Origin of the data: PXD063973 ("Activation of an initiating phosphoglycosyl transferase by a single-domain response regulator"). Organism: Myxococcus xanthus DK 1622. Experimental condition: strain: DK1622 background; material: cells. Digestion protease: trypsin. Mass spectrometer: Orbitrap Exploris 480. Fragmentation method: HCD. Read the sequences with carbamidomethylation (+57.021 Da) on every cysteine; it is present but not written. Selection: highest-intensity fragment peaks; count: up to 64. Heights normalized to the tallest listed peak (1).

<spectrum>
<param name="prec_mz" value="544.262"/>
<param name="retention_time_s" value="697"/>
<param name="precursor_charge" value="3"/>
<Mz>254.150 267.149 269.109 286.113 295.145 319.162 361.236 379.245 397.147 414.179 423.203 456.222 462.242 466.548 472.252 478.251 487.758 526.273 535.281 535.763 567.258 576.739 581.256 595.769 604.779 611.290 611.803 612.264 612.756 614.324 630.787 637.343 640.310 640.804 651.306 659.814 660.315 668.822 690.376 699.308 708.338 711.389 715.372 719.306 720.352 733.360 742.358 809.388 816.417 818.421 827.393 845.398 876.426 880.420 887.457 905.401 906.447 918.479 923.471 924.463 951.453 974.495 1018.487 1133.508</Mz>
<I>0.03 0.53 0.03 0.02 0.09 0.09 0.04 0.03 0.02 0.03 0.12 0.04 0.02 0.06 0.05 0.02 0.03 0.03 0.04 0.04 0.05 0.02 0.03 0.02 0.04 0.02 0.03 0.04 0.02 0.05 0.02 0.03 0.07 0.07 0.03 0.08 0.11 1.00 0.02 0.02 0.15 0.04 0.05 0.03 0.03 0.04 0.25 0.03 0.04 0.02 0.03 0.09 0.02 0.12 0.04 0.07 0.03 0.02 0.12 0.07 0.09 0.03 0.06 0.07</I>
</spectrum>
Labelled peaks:
319.162  y(3) +DGK
456.222  y(4) +H
711.389  y(6) +RV
923.471  y(8) +PD
462.242  y(8)^2
526.273  y(9)^2 +Q
611.803  y(11)^2 +GN
640.310  y(12)^2 +G
668.822  y(13)^2 +G
742.358  y(14)^2 +F
295.145  b(2) +FF
809.388  y(7)-17
906.447  y(8)-17
659.814  y(13)-18^2
660.315  y(13)-17^2
733.360  y(14)-18^2
267.149  a(2)
286.113  int(GGGN)
Best candidate: FFGGGNQPDRVHDGK
ID confidence: almost certain, 99%
Modifications: none
Monoisotopic mass: 1629.7648 Da
Matched intensity: 56%
Cleavages seen: 9 of 14
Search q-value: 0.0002
Termini: one end was not made by the enzyme
Order not fixed by the main ion series: G5-N6, P8-D9, R10-V11, D13-K15